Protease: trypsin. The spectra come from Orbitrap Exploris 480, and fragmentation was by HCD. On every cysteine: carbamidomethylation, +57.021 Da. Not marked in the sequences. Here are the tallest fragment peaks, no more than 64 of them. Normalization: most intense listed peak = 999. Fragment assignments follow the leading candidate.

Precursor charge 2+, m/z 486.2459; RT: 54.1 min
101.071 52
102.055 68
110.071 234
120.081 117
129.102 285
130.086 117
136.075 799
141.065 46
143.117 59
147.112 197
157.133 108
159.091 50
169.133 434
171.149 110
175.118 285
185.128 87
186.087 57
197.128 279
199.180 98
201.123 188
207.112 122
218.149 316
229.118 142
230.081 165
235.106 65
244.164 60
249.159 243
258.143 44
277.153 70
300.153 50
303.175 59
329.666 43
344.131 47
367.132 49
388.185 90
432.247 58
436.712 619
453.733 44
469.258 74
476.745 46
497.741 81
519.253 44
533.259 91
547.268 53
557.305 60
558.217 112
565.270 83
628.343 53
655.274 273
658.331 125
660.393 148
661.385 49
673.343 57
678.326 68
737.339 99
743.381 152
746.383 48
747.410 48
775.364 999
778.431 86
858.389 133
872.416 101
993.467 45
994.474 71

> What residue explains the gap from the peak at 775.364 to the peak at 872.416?
A difference of 97.052 is observed; it matches proline (P), residue mass 97.053.

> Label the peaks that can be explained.
147.112 [y1 +K], 218.149 [y2 +A], 432.247 [y4 +VD], 547.268 [y5 +D], 775.364 [y7 +PM], 388.185 [y7 2+], 872.416 [y8 +P], 436.712 [y8 2+], 197.128 [b2 +VP], 129.102 [y1-H2O], 130.086 [y1-NH3], 201.123 [y2-NH3], 169.133 [a2], 558.217 [internal PMDVD], 655.274 [internal PPMDVD]

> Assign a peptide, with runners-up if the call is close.
VPPMDVDAK [0.99]